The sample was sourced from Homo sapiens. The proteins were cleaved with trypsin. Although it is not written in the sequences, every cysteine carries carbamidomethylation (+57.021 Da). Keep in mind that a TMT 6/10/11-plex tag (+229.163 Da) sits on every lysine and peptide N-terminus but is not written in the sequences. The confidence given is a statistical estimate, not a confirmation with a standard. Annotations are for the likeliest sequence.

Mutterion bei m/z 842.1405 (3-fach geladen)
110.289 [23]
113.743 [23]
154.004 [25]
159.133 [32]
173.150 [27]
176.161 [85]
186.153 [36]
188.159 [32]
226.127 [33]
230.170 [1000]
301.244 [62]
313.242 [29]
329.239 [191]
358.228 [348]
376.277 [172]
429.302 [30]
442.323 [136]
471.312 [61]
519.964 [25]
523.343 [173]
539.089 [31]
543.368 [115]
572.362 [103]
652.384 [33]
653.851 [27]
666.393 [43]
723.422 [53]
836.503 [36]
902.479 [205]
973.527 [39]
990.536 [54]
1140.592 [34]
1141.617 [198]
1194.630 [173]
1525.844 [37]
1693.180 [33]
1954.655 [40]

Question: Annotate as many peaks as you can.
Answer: 376.277 -> y1 +K | 523.343 -> y2 +F | 652.384 -> y3 +E | 723.422 -> y4 +A | 836.503 -> y5 +L | 1194.630 -> y8 +PTC | 358.228 -> b1 +Q | 471.312 -> b2 +L | 572.362 -> b3 +T | 902.479 -> b6 +SQD | 973.527 -> b7 +A | 230.170 -> cleaved tag

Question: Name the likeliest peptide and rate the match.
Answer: QLTSQDAKPTCLAEFK
Confidence: very strong, 99%
Other candidates: nothing close

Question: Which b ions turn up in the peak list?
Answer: b1, b2, b3, b6 and b7.

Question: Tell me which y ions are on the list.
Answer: y1, y2, y3, y4, y5 and y8.